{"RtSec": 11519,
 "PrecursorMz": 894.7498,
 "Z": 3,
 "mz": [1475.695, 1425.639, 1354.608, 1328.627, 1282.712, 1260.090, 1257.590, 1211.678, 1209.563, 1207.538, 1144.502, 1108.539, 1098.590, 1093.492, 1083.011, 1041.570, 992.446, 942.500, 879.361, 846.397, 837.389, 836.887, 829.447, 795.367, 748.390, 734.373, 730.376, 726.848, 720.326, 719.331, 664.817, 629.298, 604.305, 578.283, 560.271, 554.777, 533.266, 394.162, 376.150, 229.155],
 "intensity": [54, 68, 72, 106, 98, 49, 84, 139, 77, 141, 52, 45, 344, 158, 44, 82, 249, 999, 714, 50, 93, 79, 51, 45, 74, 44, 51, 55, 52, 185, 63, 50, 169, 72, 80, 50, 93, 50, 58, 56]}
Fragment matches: no ion series assigned
Best hit: not identified
Precursor neutral mass: 2681.228 Da

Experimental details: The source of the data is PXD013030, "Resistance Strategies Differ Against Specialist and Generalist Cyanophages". Sample details: organism: Synechococcus; treatment: cyanophage infection. Proteolysis: trypsin. The instrument was Q Exactive, and the fragmentation method was HCD.